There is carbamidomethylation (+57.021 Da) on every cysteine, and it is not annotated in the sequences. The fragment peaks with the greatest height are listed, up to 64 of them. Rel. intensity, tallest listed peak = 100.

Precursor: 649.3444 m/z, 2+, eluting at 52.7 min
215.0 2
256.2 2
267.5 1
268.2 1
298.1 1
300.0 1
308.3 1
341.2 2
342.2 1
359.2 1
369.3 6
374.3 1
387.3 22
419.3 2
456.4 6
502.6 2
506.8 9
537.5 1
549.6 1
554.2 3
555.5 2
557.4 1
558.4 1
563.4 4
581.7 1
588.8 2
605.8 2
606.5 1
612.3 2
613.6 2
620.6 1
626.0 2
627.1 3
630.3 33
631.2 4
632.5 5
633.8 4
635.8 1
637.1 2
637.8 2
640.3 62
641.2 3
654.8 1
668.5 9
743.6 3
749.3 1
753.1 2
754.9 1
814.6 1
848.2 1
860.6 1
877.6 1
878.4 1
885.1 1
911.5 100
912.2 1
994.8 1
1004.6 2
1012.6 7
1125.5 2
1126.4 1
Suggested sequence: ATLTPALPETFH [99%]
Formula: C60H92N14O18
Monoisotopic mass: 1296.6714 Da
Bonds covered: 5 of 11
Cleavage: one end was not made by the enzyme
Order taken from the database: A1-T2, P5-A6, P8-H12
Fragment annotation: 369.3: b4-H2O, 387.3: b4, 506.8: y9++, 555.5: b6, 563.4: y10++, 630.3: y5, 631.2: y5 13C, 640.3: p-H2O++, 668.5: b7, 743.6: y6, 911.5: y8, 1012.6: y9

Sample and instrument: The sample was sourced from Oncorhynchus mykiss. The study measures proteome changes in rainbow trout eggs across the oocyte-to-zygote transition using label-free quantification. Eggs from six females were sampled unfertilized and at 50 min, 200 min and 15 h after fertilization. Sample details: material: egg; extract: 1% SDS lysate, in-gel trypsin digest. The proteins had been digested by trypsin. For these measurements the instrument was LTQ Orbitrap Elite and fragmentation was done by CID. Fragments were measured at unit resolution, so match them within 0.5 m/z.